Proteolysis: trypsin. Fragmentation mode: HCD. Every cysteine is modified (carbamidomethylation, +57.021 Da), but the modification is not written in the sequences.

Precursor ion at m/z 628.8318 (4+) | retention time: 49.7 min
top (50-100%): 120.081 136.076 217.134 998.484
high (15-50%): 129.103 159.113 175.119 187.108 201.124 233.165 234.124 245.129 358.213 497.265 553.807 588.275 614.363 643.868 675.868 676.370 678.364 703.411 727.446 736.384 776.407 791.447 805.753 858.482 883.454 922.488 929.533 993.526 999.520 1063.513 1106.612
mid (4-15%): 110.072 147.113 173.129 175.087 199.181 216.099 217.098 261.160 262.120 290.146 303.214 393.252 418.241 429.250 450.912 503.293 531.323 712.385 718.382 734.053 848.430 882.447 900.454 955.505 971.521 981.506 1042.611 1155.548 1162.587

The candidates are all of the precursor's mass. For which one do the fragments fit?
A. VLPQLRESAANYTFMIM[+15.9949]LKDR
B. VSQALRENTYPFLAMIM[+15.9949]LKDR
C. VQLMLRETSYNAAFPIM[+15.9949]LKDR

Choice B, VSQALRENTYPFLAMIM[+15.9949]LKDR. Matched b and y ions stand at 7 for A, 16 for B and 9 for C.

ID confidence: 0.99
Assigned peaks:
120.081,imm. F
136.076,imm. Y
159.113,a2
175.119,y1
187.108,b2
290.146,y2
358.213,internal PFL
418.241,y3
429.250,internal PFLA
450.912,y11³⁺
497.265,y8²⁺
531.323,y4
553.807,y9²⁺
614.363,y5-CH4SO
643.868,y11-CH4SO²⁺
675.868,y11²⁺
676.370,y11²⁺ 13C
678.364,y5
727.446,y6-CH4SO
791.447,y6
858.482,y7-CH4SO
922.488,y7
981.506,b9-H2O
993.526,y8
999.520,b9
1042.611,y9-CH4SO
1106.612,y9
1162.587,b10